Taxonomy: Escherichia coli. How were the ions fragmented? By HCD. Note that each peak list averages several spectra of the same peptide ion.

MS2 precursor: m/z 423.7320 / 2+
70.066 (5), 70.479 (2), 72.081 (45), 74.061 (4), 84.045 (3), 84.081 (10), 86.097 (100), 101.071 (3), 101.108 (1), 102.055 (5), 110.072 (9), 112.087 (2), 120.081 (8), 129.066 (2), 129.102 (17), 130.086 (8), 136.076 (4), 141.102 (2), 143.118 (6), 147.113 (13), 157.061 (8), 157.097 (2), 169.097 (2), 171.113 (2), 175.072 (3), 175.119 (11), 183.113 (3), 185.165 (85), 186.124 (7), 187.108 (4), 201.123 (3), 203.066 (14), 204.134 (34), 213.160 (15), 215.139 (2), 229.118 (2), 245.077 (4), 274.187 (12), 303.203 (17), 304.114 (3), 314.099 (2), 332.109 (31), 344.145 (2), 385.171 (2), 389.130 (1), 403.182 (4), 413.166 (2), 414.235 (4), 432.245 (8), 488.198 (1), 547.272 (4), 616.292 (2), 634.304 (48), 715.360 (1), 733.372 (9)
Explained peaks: 147.113 y1+; 204.134 y2+; 303.203 y3+; 432.245 y4+; 547.272 y5+; 634.304 y6+; 733.372 y7+; 213.160 b2+; 129.102 y1-H2O+; 130.086 y1-NH3+; 186.124 y2-H2O+; 187.108 y2-NH3+; 414.235 y4-H2O+; 616.292 y6-H2O+; 715.360 y7-H2O+; 185.165 a2+; 157.097 int VG; 175.072 int SD-CO; 201.123 int EV-CO; 203.066 int SD; 229.118 int EV; 245.077 int DE; 314.099 int SDE-H2O; 332.109 int SDE; 344.145 int DEV; 72.081 imm(V); 84.045 imm(E-H2O); 84.081 imm(K-NH3); 86.097 imm(L/I); 101.108 imm(K); 102.055 imm(E)
Rank 1: LVSDEVGK
Estimated probability: 99%
Formula: C36H63N9O14 | Theoretical neutral mass: 845.4494 Da | Matched intensity: 84% | Bond coverage: 7 of 7 | Protein match: 1-deoxyxylulose-5-phosphate synthase YajO (yajO, P77735)